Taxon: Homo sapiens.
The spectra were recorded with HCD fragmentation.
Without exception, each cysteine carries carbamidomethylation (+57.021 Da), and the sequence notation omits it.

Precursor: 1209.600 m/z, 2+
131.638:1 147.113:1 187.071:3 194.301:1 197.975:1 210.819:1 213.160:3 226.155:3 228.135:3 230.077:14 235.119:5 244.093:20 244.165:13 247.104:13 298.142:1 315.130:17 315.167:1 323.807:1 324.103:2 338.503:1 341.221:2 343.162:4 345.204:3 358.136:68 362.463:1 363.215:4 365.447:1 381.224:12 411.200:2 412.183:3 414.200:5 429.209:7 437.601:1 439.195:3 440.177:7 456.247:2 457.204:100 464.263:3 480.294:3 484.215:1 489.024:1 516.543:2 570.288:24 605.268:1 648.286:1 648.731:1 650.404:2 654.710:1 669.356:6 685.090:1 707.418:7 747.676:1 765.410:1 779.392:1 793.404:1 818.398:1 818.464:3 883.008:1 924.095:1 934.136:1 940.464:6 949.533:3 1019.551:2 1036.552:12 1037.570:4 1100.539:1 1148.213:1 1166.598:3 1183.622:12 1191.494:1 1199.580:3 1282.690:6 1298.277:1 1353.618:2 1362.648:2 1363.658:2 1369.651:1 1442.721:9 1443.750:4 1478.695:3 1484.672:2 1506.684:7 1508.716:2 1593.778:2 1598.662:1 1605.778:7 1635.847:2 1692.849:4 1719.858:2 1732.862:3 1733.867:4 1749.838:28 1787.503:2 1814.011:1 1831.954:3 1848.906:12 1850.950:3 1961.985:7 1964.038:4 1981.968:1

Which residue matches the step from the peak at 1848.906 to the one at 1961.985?
Between the peaks lies a gap of 113.079, matching leucine or isoleucine (L/I), for which the residue mass is 113.084.

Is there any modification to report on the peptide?
Reportable modification: yes; carbamylation on the N-terminus.

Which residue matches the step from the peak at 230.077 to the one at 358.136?
It works out to 128.059, which fits glutamine (Q) (residue mass 128.059).

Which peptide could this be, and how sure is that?
[+43.0058]-ADQVLVGSYCVFSNQGGLVHPK
Assignment confidence: very strong

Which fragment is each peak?
y(1) 147.113, int VL 213.160, y(2)-H2O 226.155, int QV 228.135, b(2) 230.077, int HP 235.119, int DQ 244.093, y(2) 244.165, int YC 324.103, int QVL 341.221, int DQV 343.162, b(3) 358.136, y(3)-H2O 363.215, y(3) 381.224, a(4) 429.209, b(4)-H2O 439.195, b(4)-NH3 440.177, int DQVL 456.247, b(4) 457.204, y(4) 480.294, b(5) 570.288, y(6) 650.404, b(6) 669.356, y(7) 707.418, y(10) 1036.552, y(11)-NH3 1166.598, y(11) 1183.622, y(12) 1282.690, y(13) 1442.721, y(14) 1605.778, y(16) 1749.838, y(17) 1848.906, y(18) 1961.985

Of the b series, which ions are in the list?
b2, b3, b4, b5 and b6.

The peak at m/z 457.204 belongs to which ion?
That's b(4) at m/z 457.204, in other words the first 4 residues (ADQV), charge 1+.